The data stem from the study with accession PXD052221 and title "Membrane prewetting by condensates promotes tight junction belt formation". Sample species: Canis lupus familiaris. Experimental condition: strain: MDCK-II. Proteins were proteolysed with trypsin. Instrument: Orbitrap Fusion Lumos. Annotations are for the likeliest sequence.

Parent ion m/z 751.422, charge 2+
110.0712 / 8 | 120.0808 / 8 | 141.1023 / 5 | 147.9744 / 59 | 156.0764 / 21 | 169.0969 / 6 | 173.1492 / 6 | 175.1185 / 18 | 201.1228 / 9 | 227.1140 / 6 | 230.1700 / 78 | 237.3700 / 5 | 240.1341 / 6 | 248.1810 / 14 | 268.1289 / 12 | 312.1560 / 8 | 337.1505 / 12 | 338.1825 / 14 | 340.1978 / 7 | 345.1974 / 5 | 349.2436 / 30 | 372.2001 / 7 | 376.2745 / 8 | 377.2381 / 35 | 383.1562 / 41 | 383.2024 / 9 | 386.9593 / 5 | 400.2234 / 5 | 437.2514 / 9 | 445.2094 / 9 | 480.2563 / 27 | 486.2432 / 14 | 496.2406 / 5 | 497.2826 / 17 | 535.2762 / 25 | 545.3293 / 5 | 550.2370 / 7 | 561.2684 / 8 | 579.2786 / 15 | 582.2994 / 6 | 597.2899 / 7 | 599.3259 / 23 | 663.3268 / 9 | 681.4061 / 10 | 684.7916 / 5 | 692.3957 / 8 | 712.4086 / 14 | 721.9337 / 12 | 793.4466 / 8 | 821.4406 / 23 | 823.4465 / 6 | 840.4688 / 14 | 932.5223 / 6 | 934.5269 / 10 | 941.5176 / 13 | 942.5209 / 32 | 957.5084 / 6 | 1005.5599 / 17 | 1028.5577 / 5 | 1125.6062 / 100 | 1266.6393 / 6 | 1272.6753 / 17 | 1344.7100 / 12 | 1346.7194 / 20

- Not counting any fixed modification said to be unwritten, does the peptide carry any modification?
  Yes, list a TMT 6/10/11-plex tag on the N-terminus.

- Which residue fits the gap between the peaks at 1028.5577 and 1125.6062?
  It works out to 97.0485, which fits proline (P) (residue mass 97.0528).

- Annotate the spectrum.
  y10 = 1125.6062, cleaved tag = 230.1700, b1 = 377.2381, a1 = 349.2436, y4-17 = 480.2563, b5 = 821.4406, y1 = 175.1185, b7 = 1005.5599, y4 = 497.2826, y6 = 681.4061, b6 = 934.5269, y3-17 = 383.2024, internal PAFE = 445.2094, immonium F = 120.0808, b4 = 692.3957, a5 = 793.4466, y8 = 957.5084, b3 = 545.3293, y9 = 1028.5577, y3 = 400.2234

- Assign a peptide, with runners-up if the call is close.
  1) [TMT6plex]-FPAFELAPPQR	very strong

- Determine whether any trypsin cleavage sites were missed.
  No, none.